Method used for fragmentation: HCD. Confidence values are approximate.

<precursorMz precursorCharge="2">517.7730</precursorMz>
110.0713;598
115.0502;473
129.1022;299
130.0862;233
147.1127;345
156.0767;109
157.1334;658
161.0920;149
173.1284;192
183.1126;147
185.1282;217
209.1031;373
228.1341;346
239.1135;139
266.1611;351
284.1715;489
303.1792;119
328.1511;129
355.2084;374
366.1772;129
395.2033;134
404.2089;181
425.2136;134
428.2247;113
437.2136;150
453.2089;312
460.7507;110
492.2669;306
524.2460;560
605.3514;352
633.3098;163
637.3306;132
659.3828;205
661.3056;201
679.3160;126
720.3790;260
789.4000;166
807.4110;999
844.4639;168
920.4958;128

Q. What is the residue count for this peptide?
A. Peptide length = 9 residues.

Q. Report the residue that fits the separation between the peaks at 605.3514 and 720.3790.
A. It works out to 115.0276, which fits aspartate (D) (residue mass 115.0269).

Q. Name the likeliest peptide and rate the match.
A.
1. [Carbamyl]-ALSDLHAHK: very strong, 99%

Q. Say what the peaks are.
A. 147.1127 y1; 284.1715 y2; 355.2084 y3; 492.2669 y4; 605.3514 y5; 303.1792 y5²⁺; 720.3790 y6; 807.4110 y7; 404.2089 y7²⁺; 920.4958 y8; 460.7507 y8²⁺; 115.0502 b1; 228.1341 b2; 129.1022 y1-H2O; 130.0862 y1-NH3; 266.1611 y2-H2O; 789.4000 y7-H2O; 395.2033 y7-H2O²⁺; 209.1031 int. HA; 366.1772 int. DLH; 437.2136 int. DLHA; 453.2089 int. SDLH; 110.0713 imm. H

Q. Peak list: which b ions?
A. b1 and b2.

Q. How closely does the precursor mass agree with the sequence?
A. The calculated m/z comes out at 517.7725, for an error of +0.9 ppm.

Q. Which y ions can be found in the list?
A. y1, y2, y3, y4, y5, y6, y7 and y8.